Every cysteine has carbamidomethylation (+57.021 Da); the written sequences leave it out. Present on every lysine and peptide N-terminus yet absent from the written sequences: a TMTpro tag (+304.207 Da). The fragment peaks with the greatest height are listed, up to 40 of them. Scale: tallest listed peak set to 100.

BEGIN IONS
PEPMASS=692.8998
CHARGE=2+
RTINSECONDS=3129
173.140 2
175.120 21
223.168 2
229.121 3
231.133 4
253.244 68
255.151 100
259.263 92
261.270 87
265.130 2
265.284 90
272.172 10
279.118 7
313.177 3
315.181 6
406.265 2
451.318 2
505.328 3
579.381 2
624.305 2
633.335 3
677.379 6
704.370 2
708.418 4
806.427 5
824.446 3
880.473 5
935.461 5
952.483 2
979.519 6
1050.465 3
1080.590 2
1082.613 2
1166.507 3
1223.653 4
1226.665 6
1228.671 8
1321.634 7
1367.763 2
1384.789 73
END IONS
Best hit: TVGDEQK
ID confidence: 0.90
Modified residues: only the fixed ones | Formula: C47[13C]14H103N11[15N]4O20 | Calculated mass: 1383.7855 Da | Precursor mass error: -0.3 ppm | Matched intensity: 16% | Bonds covered: 5 of 6 | Stretches of unproven order: G3-D4
Peak labels: b1 406.27; y1 451.32; b2 505.33; y2 579.38; b4 677.38; y3 708.42; b5 806.43; y5 880.47; y6 979.52; parent 1384.79

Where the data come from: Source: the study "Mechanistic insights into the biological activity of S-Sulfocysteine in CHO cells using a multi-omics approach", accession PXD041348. Taxonomy: Cricetulus griseus. Recorded for this sample: run type: fraction series; strain: CHO-K1 GS; material: cells; extract: tryptic peptides, high pH reversed-phase fraction; fraction: fraction 2. Digestion protease: trypsin. The instrument in this experiment was timsTOF Pro.